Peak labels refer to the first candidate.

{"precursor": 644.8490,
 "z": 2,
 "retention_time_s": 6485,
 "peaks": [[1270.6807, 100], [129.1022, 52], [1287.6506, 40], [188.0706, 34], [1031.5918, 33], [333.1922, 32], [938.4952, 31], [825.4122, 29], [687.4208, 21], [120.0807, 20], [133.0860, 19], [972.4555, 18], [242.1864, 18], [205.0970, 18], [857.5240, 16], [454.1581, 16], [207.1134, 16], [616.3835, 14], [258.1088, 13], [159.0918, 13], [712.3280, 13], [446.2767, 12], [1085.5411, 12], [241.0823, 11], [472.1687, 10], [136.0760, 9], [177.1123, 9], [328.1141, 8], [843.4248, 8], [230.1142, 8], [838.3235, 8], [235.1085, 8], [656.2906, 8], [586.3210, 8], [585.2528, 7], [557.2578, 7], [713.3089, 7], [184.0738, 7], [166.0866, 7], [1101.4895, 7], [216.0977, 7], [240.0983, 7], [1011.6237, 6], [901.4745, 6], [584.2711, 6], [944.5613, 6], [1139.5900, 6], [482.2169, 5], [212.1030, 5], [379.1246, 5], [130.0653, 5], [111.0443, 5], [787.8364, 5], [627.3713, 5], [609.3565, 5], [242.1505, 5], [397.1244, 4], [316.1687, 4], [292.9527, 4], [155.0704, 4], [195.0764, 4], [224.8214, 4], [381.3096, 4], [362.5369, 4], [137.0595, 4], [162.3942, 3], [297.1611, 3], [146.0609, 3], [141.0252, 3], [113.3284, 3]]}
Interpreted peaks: y1 = 205.0970; y2 = 333.1922; y3 = 446.2767; y5 = 616.3835; y6 = 687.4208; y8 = 857.5240; y9 = 944.5613; y10 = 1031.5918; b2 = 258.1088; b9 = 843.4248; y2-NH3 = 316.1687; b2-H2O = 240.0983; b2-NH3 = 241.0823; b3-NH3 = 328.1141; b5-NH3 = 472.1687; b6-H2O = 584.2711; b6-NH3 = 585.2528; b7-NH3 = 656.2906; b8-H2O = 712.3280; b8-NH3 = 713.3089; b9-H2O = 825.4122; b10-H2O = 938.4952; a2 = 230.1142; int(GIA) = 242.1505; imm. W = 159.0918
Assignment: QESSGIAGILKW 99%
Calculated monoisotopic mass: 1287.6823 Da; Error: +0.9 ppm; Bonds covered: 8 of 11; From protein: Prolyl endopeptidase (PREP, P48147); Organism: Homo sapiens; Observed mass: 1287.683 Da; Residues the ladder does not order: Q1-E2, G5-I6, G8-I9

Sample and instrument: The sample was obtained from Homo sapiens. The sample: material: primary tumor tissue (sigmoid colon); clinical group: colon adenocarcinoma; extract: HLA class I peptides (W6/32 immunoprecipitation). Sample preparation did not include digestion with a protease. What were the spectra measured on? Orbitrap Ascend.